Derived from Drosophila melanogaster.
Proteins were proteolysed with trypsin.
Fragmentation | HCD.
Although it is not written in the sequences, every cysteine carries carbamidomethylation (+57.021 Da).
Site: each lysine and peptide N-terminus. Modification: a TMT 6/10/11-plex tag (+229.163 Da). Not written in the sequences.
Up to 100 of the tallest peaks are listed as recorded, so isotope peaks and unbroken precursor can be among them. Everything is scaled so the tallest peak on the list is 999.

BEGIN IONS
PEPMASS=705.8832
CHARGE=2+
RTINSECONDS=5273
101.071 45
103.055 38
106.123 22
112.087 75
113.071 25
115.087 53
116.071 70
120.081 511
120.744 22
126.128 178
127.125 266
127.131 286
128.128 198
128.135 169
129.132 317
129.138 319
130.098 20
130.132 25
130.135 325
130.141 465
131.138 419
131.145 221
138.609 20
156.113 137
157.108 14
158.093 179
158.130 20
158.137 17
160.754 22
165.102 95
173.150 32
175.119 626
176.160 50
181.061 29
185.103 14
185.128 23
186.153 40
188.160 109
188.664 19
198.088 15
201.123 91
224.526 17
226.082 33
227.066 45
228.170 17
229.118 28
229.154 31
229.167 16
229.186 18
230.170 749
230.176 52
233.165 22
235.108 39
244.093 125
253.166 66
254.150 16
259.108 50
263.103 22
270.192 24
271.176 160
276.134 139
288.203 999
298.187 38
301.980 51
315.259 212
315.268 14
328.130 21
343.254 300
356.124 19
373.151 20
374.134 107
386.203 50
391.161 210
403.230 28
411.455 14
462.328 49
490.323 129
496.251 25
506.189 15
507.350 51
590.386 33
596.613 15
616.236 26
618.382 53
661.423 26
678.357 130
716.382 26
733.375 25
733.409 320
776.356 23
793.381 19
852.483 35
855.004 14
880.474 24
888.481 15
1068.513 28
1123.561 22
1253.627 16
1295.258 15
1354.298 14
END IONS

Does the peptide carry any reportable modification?
No, none to report.

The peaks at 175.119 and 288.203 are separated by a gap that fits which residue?
Gap 113.084: leucine or isoleucine (L/I), residue mass 113.084.

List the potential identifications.
LFQDFQDLR, probability 0.99

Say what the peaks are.
175.12  y1
288.20  y2
403.23  y3
678.36  y5
793.38  y6
1068.51  y8
343.25  b1
490.32  b2
618.38  b3
733.41  b4
880.47  b5
1123.56  b7
157.11  y1-H2O
158.09  y1-NH3
270.19  y2-H2O
271.18  y2-NH3
386.20  y3-NH3
776.36  y6-NH3
716.38  b4-NH3
315.26  a1
462.33  a2
590.39  a3
852.48  a5
201.12  internal DL-CO
229.12  internal DL
235.11  internal DF-CO
244.09  internal QD
263.10  internal DF
276.13  internal FQ
391.16  internal FQD
506.19  internal DFQD
101.07  immonium Q
112.09  immonium R-NH3
120.08  immonium F
230.17  tag ion
126.13  reporter ion
127.13  reporter ion
127.13  reporter ion
128.13  reporter ion
128.14  reporter ion
129.13  reporter ion
129.14  reporter ion
130.13  reporter ion
130.14  reporter ion
130.14  reporter ion
131.14  reporter ion
131.15  reporter ion